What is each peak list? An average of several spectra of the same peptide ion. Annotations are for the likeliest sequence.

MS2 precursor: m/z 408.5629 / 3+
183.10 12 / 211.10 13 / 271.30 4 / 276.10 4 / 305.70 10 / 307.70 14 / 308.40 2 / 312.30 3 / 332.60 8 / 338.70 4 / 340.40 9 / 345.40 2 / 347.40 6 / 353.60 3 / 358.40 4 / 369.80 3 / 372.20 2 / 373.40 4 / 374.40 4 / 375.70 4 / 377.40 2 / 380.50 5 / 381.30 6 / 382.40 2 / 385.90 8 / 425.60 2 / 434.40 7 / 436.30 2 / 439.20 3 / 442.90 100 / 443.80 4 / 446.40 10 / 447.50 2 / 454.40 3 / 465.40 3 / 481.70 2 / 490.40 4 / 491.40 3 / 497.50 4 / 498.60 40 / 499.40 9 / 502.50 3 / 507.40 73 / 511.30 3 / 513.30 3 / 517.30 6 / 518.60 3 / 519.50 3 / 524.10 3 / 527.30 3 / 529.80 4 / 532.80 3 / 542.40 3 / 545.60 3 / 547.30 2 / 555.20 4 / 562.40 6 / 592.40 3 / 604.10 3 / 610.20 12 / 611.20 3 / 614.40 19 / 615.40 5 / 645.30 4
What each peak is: y8²⁺ 442.90, y9²⁺ 507.40, y6 614.40, y6²⁺ 307.70, b2 211.10, a2 183.10, b5 610.20, y4 446.40, b5²⁺ 305.70, b3 340.40, y7²⁺ 385.90, y5 517.30, y6 isotope 615.40, b5 isotope 611.20, y4 isotope 447.50
Rank 1: E[-18.0106]VENRPAVSLK 0.99
Modifications: cyclisation to pyroglutamate on E1
Elemental formula: C53H90N16O17
Theoretical neutral mass: 1222.6670 Da
Intensity explained: 58%
Bonds covered: 6 of 10

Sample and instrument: Species of origin: Escherichia coli. MS/MS fragmentation: CID. Fragment tolerance: 0.5 m/z.